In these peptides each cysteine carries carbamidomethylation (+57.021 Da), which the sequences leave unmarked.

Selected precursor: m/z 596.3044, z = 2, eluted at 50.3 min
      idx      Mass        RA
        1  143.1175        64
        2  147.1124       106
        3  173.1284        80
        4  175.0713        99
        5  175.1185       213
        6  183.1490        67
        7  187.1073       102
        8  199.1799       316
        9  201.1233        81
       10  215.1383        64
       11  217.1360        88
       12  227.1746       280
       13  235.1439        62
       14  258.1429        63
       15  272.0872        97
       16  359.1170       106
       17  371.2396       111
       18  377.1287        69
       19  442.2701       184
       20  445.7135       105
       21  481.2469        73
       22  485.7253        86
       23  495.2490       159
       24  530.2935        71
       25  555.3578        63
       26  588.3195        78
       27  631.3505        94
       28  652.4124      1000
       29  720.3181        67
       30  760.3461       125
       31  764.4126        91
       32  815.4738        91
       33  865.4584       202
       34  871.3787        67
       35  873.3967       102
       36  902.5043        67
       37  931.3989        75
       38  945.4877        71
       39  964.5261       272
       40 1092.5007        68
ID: SSDSYPLAPVR
Probability correct: 99%
Modifications: none; Formula: C52H82N14O18; Monoisotopic mass: 1190.5932 Da; Mass error: +0.9 ppm; Share of listed intensity explained: 40%; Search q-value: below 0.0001; From protein: Rho GTPase-activating protein 29 (ARHGAP29, Q52LW3); Position in protein: 1143-1153; Neutral mass: 1190.594 Da
Annotated peaks: 175.1185 is y1; 371.2396 is y3; 442.2701 is y4; 555.3578 is y5; 652.4124 is y6; 815.4738 is y7; 902.5043 is y8; 175.0713 is b2; 377.1287 is b4; 272.0872 is b3-H2O; 359.1170 is b4-H2O

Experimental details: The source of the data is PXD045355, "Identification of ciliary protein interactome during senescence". Taxonomy: Homo sapiens. The sample: strain: RPTEC/TERT1; material: renal proximal tubular epithelial cells; genotype: APEX2 only; extract: streptavidin enrichment of biotinylated proteins. The digestion used trypsin. Run on Q Exactive.